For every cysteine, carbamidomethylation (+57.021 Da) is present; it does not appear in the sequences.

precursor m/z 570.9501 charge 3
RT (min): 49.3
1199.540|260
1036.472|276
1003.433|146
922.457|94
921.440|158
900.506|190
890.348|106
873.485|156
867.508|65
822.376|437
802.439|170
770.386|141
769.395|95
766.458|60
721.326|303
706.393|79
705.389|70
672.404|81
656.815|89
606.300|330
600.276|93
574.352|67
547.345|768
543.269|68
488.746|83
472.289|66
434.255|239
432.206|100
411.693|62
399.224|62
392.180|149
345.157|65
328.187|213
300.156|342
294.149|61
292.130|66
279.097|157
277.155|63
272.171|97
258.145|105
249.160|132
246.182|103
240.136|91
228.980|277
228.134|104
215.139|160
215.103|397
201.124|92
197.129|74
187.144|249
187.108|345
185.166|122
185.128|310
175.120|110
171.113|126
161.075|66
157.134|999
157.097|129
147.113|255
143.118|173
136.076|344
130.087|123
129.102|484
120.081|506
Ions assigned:
a(2) 157.134
y(1)-H2O 129.102
y(7) 822.376
immonium Y 136.076
b(3) 300.156
y(5) 606.300
b(2) 185.128
y(6) 721.326
y(9) 1036.472
y(10) 1199.540
y(1) 147.113
y(3) 434.255
internal LDV 328.187
y(8) 921.440
internal IYD 392.180
y(1)-NH3 130.087
y(10)++ 600.276
y(11)++ 656.815
b(4) 399.224
y(7)++ 411.693
What it could be:
* ALDVIYDVTN[+0.9840]GDMRK (secure, 99%)
Modifications: deamidation on N10; Calculated mass: 1709.8294 Da; Error: -0.6 ppm; Bonds covered: 11 of 14; Stretches of unproven order: A1-L2, G11-D12, M13-R14

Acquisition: Recorded for this sample: organism: Metallosphaera javensis; material: whole cells; treatment: none (host monoculture). Proteins were proteolysed with trypsin. The spectra come from Orbitrap Exploris 480, and fragmentation was by HCD.